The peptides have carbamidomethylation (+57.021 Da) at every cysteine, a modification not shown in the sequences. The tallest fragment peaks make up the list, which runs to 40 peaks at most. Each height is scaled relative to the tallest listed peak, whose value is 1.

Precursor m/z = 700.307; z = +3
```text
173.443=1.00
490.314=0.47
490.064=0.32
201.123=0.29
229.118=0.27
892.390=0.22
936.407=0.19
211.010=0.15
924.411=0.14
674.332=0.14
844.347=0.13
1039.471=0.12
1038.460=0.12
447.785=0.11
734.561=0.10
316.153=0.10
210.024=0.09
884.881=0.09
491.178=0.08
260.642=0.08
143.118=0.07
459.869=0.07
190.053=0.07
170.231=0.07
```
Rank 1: VESPGFCHFNSYNQEQR
Conf.: 0.90
Runners-up: -
Modifications: only the fixed ones; Calculated monoisotopic mass: 2097.8963 Da; Intensity explained: 31%; Cleavages seen: 5 of 16; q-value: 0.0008; Species: Mus musculus; Precursor neutral mass: 2097.899 Da; Residues the ladder does not order: V1-E2, P4-F9, S11-Y12, N13-R17
Interpreted peaks: y5+ (674.332), y7+ (924.411), y8+ (1038.460), y14++ (892.390), b2+ (229.118), b3+ (316.153), a2+ (201.123), y8+ iso1 (1039.471)

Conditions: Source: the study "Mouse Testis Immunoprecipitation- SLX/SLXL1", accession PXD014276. Taxonomy: Mus musculus. Conditions of this sample: material: testis lysate; treatment: SLX/SLXL1 antibody immunoprecipitation. Digestion enzyme: trypsin. Acquired with HCD fragmentation.